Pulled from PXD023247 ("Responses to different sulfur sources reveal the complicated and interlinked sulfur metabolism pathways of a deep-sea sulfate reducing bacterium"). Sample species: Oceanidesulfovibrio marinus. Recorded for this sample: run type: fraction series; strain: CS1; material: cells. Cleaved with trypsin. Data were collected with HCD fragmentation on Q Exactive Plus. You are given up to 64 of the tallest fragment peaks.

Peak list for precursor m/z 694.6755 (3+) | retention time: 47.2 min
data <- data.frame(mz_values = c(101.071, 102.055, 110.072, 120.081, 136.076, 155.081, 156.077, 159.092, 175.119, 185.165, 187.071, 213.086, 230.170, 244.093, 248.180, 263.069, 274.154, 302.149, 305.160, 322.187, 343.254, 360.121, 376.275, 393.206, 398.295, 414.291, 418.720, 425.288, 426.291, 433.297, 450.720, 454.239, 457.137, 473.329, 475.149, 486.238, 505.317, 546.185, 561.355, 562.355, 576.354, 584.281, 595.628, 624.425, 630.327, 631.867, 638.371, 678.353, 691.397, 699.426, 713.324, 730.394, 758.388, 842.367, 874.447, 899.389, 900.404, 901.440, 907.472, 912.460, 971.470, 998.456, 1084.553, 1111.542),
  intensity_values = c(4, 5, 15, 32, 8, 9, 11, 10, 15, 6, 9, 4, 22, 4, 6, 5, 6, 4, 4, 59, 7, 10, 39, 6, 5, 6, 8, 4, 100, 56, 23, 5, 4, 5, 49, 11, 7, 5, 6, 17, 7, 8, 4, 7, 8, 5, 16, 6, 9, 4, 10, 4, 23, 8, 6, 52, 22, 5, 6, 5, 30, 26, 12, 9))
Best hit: [TMT6plex]-PVPDM[Oxidation]DALVGEEFDFR
Match confidence: 99%
PTMs: a TMT 6/10/11-plex tag on the N-terminus and oxidation on M5; Calculated monoisotopic mass: 2080.9978 Da; Share of listed intensity explained: 56%; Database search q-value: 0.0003
Peak annotations: 102.06 (Imm-E), 120.08 (Imm-F), 175.12 (y1), 187.07 (internal-DA), 213.09 (internal-PD), 230.17 (tag ion), 263.07 (internal-DM[Oxidation]), 305.16 (y2-NH3), 322.19 (y2), 360.12 (internal-PDM[Oxidation]), 398.30 (a2), 426.29 (b2), 475.15 (internal-PDM[Oxidation]D), 546.19 (internal-PDM[Oxidation]DA), 584.28 (y4), 638.37 (b4), 713.32 (y5), 842.37 (y6), 899.39 (y7), 907.47 (b7-CH4SO), 971.47 (b7), 998.46 (y8), 1084.55 (b8), 1111.54 (y9)